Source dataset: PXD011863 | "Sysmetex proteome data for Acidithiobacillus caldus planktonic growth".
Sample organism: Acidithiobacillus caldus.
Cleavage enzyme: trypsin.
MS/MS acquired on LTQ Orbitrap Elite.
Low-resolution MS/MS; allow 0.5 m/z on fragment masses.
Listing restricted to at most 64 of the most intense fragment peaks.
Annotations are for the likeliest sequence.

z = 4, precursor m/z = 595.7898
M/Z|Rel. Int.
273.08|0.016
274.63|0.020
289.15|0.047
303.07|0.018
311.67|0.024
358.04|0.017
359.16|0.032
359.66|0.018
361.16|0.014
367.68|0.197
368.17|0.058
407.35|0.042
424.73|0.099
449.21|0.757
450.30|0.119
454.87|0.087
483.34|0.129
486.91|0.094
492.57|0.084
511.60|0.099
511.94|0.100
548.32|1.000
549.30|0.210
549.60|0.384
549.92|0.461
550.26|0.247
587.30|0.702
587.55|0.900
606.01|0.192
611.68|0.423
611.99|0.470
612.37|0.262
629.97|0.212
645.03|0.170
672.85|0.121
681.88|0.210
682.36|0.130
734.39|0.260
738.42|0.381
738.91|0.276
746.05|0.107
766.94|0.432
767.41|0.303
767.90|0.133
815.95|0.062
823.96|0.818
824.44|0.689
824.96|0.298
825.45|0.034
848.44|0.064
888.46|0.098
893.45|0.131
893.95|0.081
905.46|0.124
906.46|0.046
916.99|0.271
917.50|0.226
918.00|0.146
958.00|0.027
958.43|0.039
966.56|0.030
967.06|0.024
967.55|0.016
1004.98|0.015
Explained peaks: 289.15 (y3); 449.21 (y4); 548.32 (y5); 274.63 (y5^2+); 734.39 (y6); 367.68 (y6^2+); 848.44 (y7); 424.73 (y7^2+); 905.46 (y8); 587.30 (y15^3+); 311.67 (b5^2+); 681.88 (b11^2+); 738.42 (b12^2+); 766.94 (b13^2+); 511.94 (b13^3+); 823.96 (b14^2+); 549.92 (b14^3+); 916.99 (b15^2+); 611.99 (b15^3+); 966.56 (b16^2+); 888.46 (y8-NH3); 672.85 (b11-H2O^2+); 549.30 (y5 13C); 906.46 (y8 13C)
Proposed peptides:
  [+43.0058]-RHGLDNYRGYSLGNWVC[+57.0215]AAK, 0.75
Measured neutral mass: 2379.130 Da